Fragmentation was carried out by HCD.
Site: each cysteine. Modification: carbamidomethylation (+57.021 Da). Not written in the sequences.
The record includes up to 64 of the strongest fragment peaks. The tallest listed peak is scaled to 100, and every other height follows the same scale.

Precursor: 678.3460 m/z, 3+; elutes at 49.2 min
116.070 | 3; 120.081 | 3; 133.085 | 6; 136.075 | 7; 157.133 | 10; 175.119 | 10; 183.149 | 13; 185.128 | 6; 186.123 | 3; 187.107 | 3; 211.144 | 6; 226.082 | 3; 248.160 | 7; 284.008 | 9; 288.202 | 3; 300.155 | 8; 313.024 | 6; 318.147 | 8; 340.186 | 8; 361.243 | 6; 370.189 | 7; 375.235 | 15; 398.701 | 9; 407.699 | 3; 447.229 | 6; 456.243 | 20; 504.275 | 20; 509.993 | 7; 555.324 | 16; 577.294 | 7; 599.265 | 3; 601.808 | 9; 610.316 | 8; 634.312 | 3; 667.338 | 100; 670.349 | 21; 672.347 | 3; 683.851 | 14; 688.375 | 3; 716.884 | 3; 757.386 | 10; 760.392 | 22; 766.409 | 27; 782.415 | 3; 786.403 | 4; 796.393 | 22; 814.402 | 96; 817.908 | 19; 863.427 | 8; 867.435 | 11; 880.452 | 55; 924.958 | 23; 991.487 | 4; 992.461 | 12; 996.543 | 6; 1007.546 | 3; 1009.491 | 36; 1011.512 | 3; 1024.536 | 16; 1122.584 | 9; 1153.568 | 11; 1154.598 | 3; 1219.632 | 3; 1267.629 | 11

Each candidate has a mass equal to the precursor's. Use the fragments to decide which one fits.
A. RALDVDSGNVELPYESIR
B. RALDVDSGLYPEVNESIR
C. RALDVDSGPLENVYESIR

C, sequence RALDVDSGPLENVYESIR. Matches among the b and y ions: 13 for A, 11 for B and 22 for C.

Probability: 0.99
Fragment ions:
667.34: y5
814.40: b8
880.45: y7
1009.49: y8
766.41: y6
796.39: b8-H2O
670.35: b6
504.28: y4
456.24: int(LENV)
555.32: b5
1024.54: b10
375.24: y3
683.85: b13++
183.15: int(PL-CO)
992.46: y8-NH3
1267.63: b12
1153.57: b11
157.13: int(AL-CO)
175.12: y1
757.39: b7
601.81: y10-NH3++
1122.58: y9
398.70: b8-H2O++
863.43: y7-NH3
610.32: y10++
340.19: int(PLE)
300.16: int(ALD)
370.19: b7-H2O++
136.08: immonium Y
577.29: b11++
996.54: a10
185.13: int(AL)
447.23: b9-H2O++
211.14: int(PL)
786.40: a8
991.49: y8-H2O
1219.63: y10
634.31: b12++
288.20: y2
407.70: b8++
672.35: prec-H2O+++